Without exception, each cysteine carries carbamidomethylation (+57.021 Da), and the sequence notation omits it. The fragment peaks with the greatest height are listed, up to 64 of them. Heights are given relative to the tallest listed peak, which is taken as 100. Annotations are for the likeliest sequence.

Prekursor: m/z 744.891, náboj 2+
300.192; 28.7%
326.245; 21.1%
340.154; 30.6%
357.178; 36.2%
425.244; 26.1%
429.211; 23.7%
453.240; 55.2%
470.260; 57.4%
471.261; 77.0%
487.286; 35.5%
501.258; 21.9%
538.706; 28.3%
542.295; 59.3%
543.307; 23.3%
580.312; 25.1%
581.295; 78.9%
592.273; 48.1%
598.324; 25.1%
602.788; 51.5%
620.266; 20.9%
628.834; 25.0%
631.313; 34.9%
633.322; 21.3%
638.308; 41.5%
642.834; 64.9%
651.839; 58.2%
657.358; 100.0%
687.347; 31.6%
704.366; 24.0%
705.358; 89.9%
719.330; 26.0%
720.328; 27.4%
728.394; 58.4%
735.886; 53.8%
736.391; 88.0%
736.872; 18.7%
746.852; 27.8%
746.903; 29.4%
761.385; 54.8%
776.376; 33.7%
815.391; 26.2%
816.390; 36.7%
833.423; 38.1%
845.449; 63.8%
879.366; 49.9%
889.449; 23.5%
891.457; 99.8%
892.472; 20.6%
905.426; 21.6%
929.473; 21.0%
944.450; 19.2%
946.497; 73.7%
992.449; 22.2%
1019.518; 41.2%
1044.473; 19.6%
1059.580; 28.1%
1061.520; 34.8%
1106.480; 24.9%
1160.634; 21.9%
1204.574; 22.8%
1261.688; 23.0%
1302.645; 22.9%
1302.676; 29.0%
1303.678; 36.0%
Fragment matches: 300.192 -> y3 | 340.154 -> b3-NH3 | 357.178 -> b3 | 453.240 -> b4-NH3 | 470.260 -> b4 | 501.258 -> y10-H2O^2 | 580.312 -> b5-H2O | 581.295 -> b5-NH3 | 598.324 -> b5 | 642.834 -> b12-H2O^2 | 651.839 -> b12^2 | 657.358 -> y7 | 728.394 -> y8 | 735.886 -> parent-H2O^2 | 736.391 -> parent-H2O^2 isotope | 761.385 -> b6 | 815.391 -> b7-NH3 | 889.449 -> b8 | 891.457 -> y9 | 1019.518 -> y10 | 1044.473 -> b10-NH3 | 1302.676 -> b12 | 1303.678 -> b12 isotope
Peptide: QLDLQYAGDGKLPA
How sure: very high
Modifications: none
Molecular formula: C66H105N17O22
Source protein: Coiled-coil domain-containing protein 151 (EDS130_LOCUS13410, A0A814A8K1)
Location: 488-501
Observed mass: 1487.767 Da
Residues the ladder does not order: Q1-D3, D9-K11, P13-A14

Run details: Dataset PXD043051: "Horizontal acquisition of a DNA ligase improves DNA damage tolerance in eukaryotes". The specimen is from Adineta vaga. Sample details: material: whole animal soluble protein extract. Protease used: trypsin. Acquired on timsTOF Pro.